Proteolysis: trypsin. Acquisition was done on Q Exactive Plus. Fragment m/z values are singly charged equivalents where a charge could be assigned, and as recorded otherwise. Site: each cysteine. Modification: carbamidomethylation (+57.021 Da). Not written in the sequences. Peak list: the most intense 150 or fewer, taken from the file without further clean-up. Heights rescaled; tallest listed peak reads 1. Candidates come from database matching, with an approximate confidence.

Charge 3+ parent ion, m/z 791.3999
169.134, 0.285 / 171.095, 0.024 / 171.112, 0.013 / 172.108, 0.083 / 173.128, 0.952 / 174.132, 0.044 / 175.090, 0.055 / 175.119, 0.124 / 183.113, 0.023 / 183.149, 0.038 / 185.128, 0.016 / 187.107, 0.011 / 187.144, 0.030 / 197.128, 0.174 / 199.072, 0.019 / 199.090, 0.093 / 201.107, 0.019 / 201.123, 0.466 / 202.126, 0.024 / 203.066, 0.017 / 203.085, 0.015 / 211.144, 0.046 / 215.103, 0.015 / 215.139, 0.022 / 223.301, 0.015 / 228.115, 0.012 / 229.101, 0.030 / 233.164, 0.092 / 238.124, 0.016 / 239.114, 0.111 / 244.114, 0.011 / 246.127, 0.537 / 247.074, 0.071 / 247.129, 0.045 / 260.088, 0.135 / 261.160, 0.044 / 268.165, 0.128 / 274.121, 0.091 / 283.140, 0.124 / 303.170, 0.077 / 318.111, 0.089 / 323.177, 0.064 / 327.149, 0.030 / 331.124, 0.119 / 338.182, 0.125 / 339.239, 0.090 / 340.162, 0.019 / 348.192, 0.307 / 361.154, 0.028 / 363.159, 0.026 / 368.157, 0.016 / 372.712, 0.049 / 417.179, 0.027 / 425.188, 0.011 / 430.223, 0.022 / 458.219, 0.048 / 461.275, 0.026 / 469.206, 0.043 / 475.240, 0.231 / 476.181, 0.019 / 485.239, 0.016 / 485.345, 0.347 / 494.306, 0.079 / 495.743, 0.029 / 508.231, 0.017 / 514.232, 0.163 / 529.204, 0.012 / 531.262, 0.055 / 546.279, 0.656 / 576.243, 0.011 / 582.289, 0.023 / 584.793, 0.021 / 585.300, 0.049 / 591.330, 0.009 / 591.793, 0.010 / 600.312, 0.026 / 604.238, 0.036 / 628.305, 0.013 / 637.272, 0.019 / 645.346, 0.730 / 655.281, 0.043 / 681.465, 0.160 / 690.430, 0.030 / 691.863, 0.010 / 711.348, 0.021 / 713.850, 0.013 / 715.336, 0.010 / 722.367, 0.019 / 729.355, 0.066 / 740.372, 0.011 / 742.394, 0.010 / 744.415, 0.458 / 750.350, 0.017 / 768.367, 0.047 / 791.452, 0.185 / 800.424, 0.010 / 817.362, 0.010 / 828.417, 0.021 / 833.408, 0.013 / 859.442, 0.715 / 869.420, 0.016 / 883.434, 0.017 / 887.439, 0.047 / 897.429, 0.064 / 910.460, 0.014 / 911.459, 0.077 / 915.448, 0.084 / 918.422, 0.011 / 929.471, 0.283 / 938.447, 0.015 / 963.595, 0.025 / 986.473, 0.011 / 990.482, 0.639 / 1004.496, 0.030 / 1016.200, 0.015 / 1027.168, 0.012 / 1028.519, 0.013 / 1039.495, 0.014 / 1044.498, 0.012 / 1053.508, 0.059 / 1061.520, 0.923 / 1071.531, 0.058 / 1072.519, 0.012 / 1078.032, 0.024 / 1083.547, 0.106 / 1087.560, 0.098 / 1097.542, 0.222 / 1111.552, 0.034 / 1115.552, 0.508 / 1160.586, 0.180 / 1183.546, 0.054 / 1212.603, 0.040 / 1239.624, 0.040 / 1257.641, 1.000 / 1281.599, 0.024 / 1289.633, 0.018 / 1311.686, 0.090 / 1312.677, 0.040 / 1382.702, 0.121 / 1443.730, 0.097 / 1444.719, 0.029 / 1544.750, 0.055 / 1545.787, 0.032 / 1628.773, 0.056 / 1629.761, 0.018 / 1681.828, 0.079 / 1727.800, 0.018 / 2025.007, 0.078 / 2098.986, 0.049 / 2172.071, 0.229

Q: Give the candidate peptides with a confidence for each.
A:
1. SLFLETHTWPVAMDVVAHYR (firm, 99%)

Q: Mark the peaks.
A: int. PV-CO at 169.134, int. VA at 171.112, a2 at 173.128, a2 13C at 174.132, int. AM-CO at 175.090, y1 at 175.119, b2-H2O at 183.113, int. DV-CO at 187.107, int. PV at 197.128, b2 at 201.123, b2 13C at 202.126, int. AM at 203.085, int. DV at 215.103, int. LF-CO at 233.164, y3++ at 238.124, int. TH at 239.114, int. MD at 247.074, int. LF at 261.160, int. PVA at 268.165, int. AMD at 318.111, y5++ at 323.177, y2 at 338.182, int. THT at 340.162, b3 at 348.192, int. ETH at 368.157, y6++ at 372.712, int. VAMD at 417.179, y7++ at 430.223, y3-NH3 at 458.219, b4 at 461.275, int. ETHT at 469.206, y3 at 475.240, y8++ at 495.743, int. PVAMD at 514.232, y9++ at 531.262, y4 at 546.279, y5 at 645.346, b12++ at 691.863, y12-NH3++ at 713.850, y12++ at 722.367, y6 at 744.415, b7 at 828.417, y7 at 859.442, y15-NH3++ at 883.434, b8-H2O at 911.459, b8 at 929.471, y8 at 990.482, y17-NH3++ at 1004.496, y9-NH3 at 1044.498, y9 at 1061.520, y18-NH3++ at 1078.032, a9 at 1087.560, b9-H2O at 1097.542, b9 at 1115.552, y10 at 1160.586, b10 at 1212.603, y11-H2O at 1239.624, y11 at 1257.641, b12 at 1382.702, y12 at 1443.730, b14 at 1628.773, y14 at 1681.828, y17 at 2025.007, y18 at 2172.071

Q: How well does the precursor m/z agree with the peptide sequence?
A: The calculated m/z equals 791.4001; accordingly, the error equals -0.2 ppm.

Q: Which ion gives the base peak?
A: Peak m/z 1257.641 -> y11: the last 11 residues (PVAMDVVAHYR), charge 1+.

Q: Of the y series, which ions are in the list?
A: y1, y2, y3, y4, y5, y6, y7, y8, y9, y10, y11, y12, y14, y17 and y18.

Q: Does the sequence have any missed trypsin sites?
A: No site was missed.